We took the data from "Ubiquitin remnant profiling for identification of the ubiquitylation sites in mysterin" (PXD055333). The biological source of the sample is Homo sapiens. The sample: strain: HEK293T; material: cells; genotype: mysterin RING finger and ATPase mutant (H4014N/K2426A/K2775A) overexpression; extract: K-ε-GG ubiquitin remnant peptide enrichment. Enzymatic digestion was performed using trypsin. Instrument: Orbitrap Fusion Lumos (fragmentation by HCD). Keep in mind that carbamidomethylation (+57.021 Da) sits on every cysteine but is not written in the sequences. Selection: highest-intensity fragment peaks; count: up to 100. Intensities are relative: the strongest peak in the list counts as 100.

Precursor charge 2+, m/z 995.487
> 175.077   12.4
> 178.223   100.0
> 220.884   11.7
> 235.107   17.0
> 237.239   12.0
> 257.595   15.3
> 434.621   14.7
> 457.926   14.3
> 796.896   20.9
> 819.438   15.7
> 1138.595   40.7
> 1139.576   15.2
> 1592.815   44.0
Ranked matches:
- SFYPEEVSSMVLTK(gg)MK: 0.50
- SFYPEEVSSMVLTKMK(gg): 0.10
Marked peaks for the first candidate: 235.11 b(2), 796.90 y(13)^2+, 1138.60 y(9), 1592.82 y(13)